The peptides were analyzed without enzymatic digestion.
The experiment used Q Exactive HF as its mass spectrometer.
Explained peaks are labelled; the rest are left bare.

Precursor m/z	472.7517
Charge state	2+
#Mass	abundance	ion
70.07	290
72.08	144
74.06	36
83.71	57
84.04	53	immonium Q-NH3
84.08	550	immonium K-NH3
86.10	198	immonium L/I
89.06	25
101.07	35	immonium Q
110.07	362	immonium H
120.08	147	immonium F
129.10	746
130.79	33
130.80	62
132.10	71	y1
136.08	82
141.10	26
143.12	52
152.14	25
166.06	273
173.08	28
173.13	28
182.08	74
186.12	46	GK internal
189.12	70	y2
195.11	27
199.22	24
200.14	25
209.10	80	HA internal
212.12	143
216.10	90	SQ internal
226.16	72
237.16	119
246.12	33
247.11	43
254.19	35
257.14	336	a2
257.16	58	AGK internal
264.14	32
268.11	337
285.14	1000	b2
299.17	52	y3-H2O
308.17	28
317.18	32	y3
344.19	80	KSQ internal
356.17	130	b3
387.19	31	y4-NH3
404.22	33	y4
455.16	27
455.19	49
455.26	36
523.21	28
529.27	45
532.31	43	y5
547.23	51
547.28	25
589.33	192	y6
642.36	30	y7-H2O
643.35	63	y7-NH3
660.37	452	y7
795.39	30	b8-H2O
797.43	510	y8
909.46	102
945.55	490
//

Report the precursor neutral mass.
Neutral mass = 2 × (m/z − 1.00728) = 943.489 Da.

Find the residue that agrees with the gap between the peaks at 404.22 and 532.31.
The gap amounts to 128.09; the matching residue is lysine (K) at residue mass 128.09.

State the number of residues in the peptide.
The peptide is 9 residues long.

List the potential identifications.
FHAGKSQGL
Confidence: confident
Next best: none found

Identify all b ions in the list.
b2 and b3.

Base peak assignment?
Ion b2 is the peak at m/z 285.14: the first 2 residues (FH), charge 1+.